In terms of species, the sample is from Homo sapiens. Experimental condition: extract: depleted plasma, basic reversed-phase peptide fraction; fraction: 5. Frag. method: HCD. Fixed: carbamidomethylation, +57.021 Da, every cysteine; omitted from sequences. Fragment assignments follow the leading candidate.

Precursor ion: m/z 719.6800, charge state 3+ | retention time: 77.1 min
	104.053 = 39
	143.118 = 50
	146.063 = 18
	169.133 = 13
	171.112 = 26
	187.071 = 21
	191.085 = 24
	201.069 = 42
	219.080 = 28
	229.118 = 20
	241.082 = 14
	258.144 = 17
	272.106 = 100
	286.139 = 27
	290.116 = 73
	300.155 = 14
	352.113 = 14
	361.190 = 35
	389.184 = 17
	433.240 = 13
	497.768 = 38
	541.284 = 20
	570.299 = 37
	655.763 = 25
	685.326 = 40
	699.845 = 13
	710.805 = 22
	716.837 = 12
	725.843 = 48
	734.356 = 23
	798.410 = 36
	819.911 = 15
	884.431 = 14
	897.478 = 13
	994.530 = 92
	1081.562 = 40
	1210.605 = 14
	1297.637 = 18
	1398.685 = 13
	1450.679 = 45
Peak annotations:
286.139  internal VEG
300.155  b3
433.240  y4
497.768  y9^2
541.284  y10^2
570.299  y5
685.326  y6
699.845  y13^2
798.410  y7
897.478  y8
994.530  y9
1081.562  y10
1210.605  y11
1297.637  y12
1398.685  y13
Proposed peptides:
- (ac)-SAVEGICTSESPVIDHQGTK | 90%
Molecular formula: C89H145N25O35S
Calculated monoisotopic mass: 2156.0056 Da
Species: Homo sapiens
Observed mass: 2156.018 Da
Residues whose order the peaks leave open: S1-V3, E4-C7, Q17-K20